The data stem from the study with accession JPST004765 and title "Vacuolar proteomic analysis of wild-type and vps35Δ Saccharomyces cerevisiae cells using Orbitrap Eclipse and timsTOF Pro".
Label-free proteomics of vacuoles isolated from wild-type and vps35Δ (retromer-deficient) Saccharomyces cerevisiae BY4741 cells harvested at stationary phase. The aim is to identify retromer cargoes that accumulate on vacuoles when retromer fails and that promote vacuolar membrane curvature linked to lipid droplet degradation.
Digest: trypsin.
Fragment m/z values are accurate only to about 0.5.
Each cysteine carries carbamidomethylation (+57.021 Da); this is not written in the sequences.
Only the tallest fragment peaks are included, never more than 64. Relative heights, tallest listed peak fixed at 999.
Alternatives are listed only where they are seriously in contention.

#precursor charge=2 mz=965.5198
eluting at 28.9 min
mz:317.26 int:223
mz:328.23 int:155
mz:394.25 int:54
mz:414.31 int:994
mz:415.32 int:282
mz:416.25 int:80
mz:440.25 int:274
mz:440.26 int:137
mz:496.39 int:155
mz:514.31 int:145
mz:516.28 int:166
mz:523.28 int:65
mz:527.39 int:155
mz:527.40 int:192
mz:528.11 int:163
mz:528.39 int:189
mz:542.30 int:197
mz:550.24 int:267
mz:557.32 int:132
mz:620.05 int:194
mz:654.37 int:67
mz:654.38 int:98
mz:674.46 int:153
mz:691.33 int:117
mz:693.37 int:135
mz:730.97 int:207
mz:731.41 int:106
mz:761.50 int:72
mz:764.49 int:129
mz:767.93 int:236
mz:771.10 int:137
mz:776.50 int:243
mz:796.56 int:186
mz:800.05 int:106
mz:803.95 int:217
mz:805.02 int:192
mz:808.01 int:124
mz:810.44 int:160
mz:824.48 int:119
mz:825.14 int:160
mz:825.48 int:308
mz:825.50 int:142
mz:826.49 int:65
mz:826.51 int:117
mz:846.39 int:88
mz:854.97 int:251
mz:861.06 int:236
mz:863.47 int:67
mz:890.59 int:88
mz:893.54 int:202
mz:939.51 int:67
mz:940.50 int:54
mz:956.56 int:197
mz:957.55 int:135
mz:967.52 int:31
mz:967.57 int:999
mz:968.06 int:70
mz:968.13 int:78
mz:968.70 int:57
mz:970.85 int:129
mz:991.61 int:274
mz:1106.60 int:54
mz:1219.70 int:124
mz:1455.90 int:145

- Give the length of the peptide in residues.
  19 residues long.

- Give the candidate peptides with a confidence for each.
  PIGGDTLGLDVMSFLPGLK
Confidence in the match: secure

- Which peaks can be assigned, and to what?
  - y3, 317.26
- y4, 414.31
- y4 isotope, 415.32
- b5, 440.25
- y9++, 496.39
- b6-H2O, 523.28
- y5, 527.40
- b7, 654.38
- y6, 674.46
- b8-H2O, 693.37
- y7, 761.50
- b9, 824.48
- b10, 939.51
- precursor-H2O++, 956.56
- y9, 991.61
- y10, 1106.60
- y11, 1219.70

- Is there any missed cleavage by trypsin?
  Zero missed sites.